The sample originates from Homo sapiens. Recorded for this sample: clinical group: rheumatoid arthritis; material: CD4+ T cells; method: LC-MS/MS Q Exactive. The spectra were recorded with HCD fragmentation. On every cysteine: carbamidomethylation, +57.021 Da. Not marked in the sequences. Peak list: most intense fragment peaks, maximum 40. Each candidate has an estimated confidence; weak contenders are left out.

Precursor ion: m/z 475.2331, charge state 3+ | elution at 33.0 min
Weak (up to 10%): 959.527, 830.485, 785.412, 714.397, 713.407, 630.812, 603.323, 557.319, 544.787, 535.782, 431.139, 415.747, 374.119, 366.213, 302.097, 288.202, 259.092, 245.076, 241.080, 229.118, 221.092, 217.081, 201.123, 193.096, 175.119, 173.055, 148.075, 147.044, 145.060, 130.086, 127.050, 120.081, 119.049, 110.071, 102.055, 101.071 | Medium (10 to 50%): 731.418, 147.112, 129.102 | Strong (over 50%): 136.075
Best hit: YGDEEVPRSPFK
Estimated confidence: very high
Mods: none; Formula: C64H94N16O21; Monoisotopic mass: 1422.6779 Da; Bonds covered: 7 of 11; From protein: Filamin-A (FLNA, P21333); Species: Homo sapiens; Precursor neutral mass: 1422.677 Da; Order not fixed by the main ion series: P7-F11
Peak identities: E immonium (102.06) | F immonium (120.08) | y1-H2O (129.10) | y1-NH3 (130.09) | Y immonium (136.08) | int(GD-CO) (145.06) | y1 (147.11) | int(GD) (173.06) | a2 (193.10) | int(EV-CO) (201.12) | int(DE-CO) (217.08) | b2 (221.09) | int(EV) (229.12) | int(EE-H2O) (241.08) | int(DE) (245.08) | int(EE) (259.09) | int(GDE) (302.10) | y6^2 (366.21) | int(DEE) (374.12) | y7^2 (415.75) | int(GDEE) (431.14) | y9-H2O^2 (535.78) | y9^2 (544.79) | y11^2 (630.81) | y6-H2O (713.41) | y6-NH3 (714.40) | y6 (731.42) | y7 (830.49) | y8 (959.53)